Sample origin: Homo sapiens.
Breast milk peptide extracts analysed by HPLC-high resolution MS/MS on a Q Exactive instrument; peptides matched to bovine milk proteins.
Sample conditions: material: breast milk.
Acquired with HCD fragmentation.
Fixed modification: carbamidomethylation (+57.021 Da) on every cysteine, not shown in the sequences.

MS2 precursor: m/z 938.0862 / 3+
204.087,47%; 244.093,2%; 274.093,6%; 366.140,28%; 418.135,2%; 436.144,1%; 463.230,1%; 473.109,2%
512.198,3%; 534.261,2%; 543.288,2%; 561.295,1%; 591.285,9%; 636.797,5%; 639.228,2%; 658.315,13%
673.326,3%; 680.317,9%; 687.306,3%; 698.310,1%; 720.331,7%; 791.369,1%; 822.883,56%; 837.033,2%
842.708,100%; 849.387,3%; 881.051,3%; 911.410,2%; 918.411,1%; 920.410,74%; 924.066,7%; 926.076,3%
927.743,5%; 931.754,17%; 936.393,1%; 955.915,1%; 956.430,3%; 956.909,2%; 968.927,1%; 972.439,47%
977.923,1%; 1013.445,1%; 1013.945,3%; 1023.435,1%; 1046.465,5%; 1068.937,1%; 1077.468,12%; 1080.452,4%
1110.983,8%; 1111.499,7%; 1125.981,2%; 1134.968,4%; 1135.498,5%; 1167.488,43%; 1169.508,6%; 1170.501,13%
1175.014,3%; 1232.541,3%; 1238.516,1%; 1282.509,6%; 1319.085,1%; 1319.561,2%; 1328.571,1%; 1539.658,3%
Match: VADTRDQADGSRASVDSGSSEEQGGSSR as its M+1 isotope
ID confidence: 90%
Modified residues: none
Molecular formula: C106H175N39O51
Share of listed intensity explained: 71%
Bond coverage: 17 of 27
Species: Homo sapiens
Stretches of unproven order: V1-A2, T4-R5, G10-R12, A13-V15, S20-E21, G24-S27
Fragment ions: {"int(DQ)": 244.093, "y5": 463.230, "b5": 543.288, "y6": 591.285, "b12++": 636.797, "b6": 658.315, "y7": 720.331, "b16++": 822.883, "y25+++": 842.708, "y26+++": 881.051, "y19-H2O++": 911.410, "y19++": 920.410, "prec-H2O+++": 931.754, "y9": 936.393, "y20-H2O++": 968.927, "b9": 972.439, "y20++": 977.923, "y21++": 1013.445, "y21++ 13C": 1013.945, "y10": 1023.435, "b21++": 1046.465, "y22++": 1077.468, "y11": 1080.452, "b22++": 1110.983, "y23-H2O++": 1125.981, "y23++": 1134.968, "y12": 1167.488, "b23++": 1175.014, "y13": 1282.509, "b27++": 1319.085, "y16": 1539.658}